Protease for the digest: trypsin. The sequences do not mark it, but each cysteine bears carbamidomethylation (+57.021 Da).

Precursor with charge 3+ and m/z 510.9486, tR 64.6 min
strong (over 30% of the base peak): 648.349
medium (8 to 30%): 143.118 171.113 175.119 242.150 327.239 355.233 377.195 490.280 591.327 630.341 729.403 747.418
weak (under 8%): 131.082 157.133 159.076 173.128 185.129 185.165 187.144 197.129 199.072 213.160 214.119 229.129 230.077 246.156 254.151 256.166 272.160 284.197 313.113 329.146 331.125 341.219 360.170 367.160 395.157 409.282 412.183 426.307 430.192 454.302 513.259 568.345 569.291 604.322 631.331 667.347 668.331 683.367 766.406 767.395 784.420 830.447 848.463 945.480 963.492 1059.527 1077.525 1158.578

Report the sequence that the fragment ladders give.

The precursor appears at m/z 510.9486 with charge 3+; its neutral mass is 1529.824 Da.

y ions read from the C-terminal end; the starting point is water plus a proton (19.018):
y1 175.119: +156.101 = R
y2 246.156: +71.037 = A
y3 377.195: +131.039 = M
y4 490.280: +113.085 = L/I
y5 591.327: +101.047 = T
y6 648.349: +57.022 = G
y7 747.418: +99.069 = V
y8 848.463: +101.045 = T
y9 963.492: +115.029 = D
y10 1077.525: +114.033 = N
What is left from the last y ion to MH+: 453.31 = a gap, left open

b series (read from the N-terminus; start 1.007, a proton):
b2 171.113: +170.106 = possibly A + V, or G + L/I
b3 242.150: +71.037 = A
b4 355.233: +113.083 = L/I
b5 454.302: +99.069 = V
b6 568.345: +114.043 = N
b7 683.367: +115.022 = D
b8 784.420: +101.053 = T

What the steps support is [gap 170.106]ALVNDTVGTLMAR; they leave the rest open. Leu and Ile weigh the same, so both are written L.

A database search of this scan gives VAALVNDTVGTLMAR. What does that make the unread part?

The gap of 170.106 is VA, calculated 170.106.
Total: 1529.824 Da calculated, 1529.824 Da from the precursor.

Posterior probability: 99%
Peak identities:
175.119: y1+
246.156: y2+
377.195: y3+
490.280: y4+
591.327: y5+
648.349: y6+
747.418: y7+
848.463: y8+
963.492: y9+
1077.525: y10+
171.113: b2+
242.150: b3+
355.233: b4+
454.302: b5+
568.345: b6+
683.367: b7+
784.420: b8+
229.129: y2-NH3+
360.170: y3-NH3+
630.341: y6-H2O+
729.403: y7-H2O+
830.447: y8-H2O+
945.480: y9-H2O+
1059.527: y10-H2O+
766.406: b8-H2O+
767.395: b8-NH3+
143.118: a2+
327.239: a4+
426.307: a5+
131.082: internal GT-CO
157.133: internal AL-CO
159.076: internal GT
185.129: internal AL
185.165: internal LV-CO
213.160: internal LV
214.119: internal VN
230.077: internal ND
254.151: internal GTL-H2O
256.166: internal AAL
272.160: internal GTL
284.197: internal ALV
313.113: internal NDT-H2O
329.146: internal VND
331.125: internal NDT
430.192: internal VNDT